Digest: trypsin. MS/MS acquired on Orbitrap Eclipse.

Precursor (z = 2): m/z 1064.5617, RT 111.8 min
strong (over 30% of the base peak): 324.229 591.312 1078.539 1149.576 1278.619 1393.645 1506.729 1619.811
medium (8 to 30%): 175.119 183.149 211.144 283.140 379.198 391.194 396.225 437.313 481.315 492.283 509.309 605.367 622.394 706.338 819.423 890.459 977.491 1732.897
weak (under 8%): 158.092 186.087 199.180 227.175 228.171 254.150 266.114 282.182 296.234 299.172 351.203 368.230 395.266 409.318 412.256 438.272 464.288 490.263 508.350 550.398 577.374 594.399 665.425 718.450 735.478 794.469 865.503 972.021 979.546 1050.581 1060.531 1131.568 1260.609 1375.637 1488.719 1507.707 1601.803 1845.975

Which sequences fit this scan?
NAPILILDEATSALDTVSER (0.99)

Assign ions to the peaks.
1506.729 = y14+, 1393.645 = y13+, 1619.811 = y15+, 1078.539 = y10+, 324.229 = internal PIL, 1149.576 = y11+, 1278.619 = y12+, 591.312 = y5+, 509.309 = b5+, 977.491 = y9+, 183.149 = internal PI-CO, 283.140 = b3+, 211.144 = internal PI, 1732.897 = y16+, 622.394 = b6+, 437.313 = internal PILI, 890.459 = y8+, 396.225 = b4+, 492.283 = b5-NH3+, 706.338 = y6+, 819.423 = y7+, 379.198 = b4-NH3+, 391.194 = y3+, 175.119 = y1+, 605.367 = b6-NH3+, 481.315 = a5+, 1488.719 = y14-H2O+, 1260.609 = y12-H2O+, 665.425 = internal PILILD, 158.092 = a2+, 1375.637 = y13-H2O+, 368.230 = a4+, 550.398 = internal PILIL, 735.478 = b7+, 594.399 = a6+, 490.263 = y4+, 199.180 = internal IL-CO, 395.266 = internal APIL, 1601.803 = y15-H2O+, 227.175 = internal IL, 266.114 = b3-NH3+, 1131.568 = y11-H2O+, 972.021 = y18++, 186.087 = b2+, 979.546 = b9+, 1845.975 = y17+, 1060.531 = y10-H2O+, 1050.581 = b10+, 282.182 = internal API, 718.450 = b7-NH3+